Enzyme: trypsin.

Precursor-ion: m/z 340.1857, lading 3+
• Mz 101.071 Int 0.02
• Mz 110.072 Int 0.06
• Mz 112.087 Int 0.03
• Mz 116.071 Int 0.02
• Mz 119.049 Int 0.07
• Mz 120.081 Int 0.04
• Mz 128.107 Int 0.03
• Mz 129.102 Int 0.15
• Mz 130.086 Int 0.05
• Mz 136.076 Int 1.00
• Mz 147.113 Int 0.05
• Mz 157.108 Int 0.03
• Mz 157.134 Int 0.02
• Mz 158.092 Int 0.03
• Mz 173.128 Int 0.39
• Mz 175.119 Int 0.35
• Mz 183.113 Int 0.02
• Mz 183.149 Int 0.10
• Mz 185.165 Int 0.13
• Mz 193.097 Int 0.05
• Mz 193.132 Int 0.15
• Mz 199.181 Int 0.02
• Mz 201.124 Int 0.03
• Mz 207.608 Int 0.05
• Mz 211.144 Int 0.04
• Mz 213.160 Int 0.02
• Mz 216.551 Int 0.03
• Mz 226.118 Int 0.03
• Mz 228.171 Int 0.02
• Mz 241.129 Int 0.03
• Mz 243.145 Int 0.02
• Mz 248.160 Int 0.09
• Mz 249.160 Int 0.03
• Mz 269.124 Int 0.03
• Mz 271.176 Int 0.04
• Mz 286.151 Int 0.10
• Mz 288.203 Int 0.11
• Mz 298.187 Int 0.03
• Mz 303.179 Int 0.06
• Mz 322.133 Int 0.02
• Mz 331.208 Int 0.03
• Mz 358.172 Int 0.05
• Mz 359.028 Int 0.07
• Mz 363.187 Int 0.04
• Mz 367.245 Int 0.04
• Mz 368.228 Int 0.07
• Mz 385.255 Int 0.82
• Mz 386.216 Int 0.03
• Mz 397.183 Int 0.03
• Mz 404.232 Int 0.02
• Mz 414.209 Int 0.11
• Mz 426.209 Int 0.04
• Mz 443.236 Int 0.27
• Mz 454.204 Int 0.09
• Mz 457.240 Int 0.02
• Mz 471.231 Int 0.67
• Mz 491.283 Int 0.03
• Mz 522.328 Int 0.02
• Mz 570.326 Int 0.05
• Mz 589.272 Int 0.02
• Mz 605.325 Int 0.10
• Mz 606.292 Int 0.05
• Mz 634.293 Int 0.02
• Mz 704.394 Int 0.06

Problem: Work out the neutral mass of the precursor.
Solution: The neutral mass is 1017.535 Da, from (m/z − 1.00728) × 3.

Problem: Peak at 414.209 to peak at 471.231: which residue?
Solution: The gap is 57.022, which matches glycine (G), residue mass 57.021.

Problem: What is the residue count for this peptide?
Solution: Its length is 8 residues.

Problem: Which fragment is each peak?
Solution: y1 +R = 175.119, y2 +I = 288.203, y3 +P = 385.255, y3 2+ = 193.132, b2 +RE = 286.151, b3 +Q = 414.209, b3 2+ = 207.608, b4 +G = 471.231, b5 +Y = 634.293, y1-H2O = 157.108, y1-NH3 = 158.092, y2-NH3 = 271.176, y3-H2O = 367.245, y3-NH3 = 368.228, b2-NH3 = 269.124, b3-NH3 = 397.183, b4-NH3 = 454.204, a3 = 386.216, a4 = 443.236, internal PI-CO = 183.149, internal PI = 211.144, imm(Q) = 101.071, imm(R-NH3) = 112.087, imm(Y) = 136.076

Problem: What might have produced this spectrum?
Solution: REQGYPIR [99%]

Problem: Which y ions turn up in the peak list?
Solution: y1, y2 and y3.

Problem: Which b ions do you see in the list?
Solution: b2, b3, b4 and b5.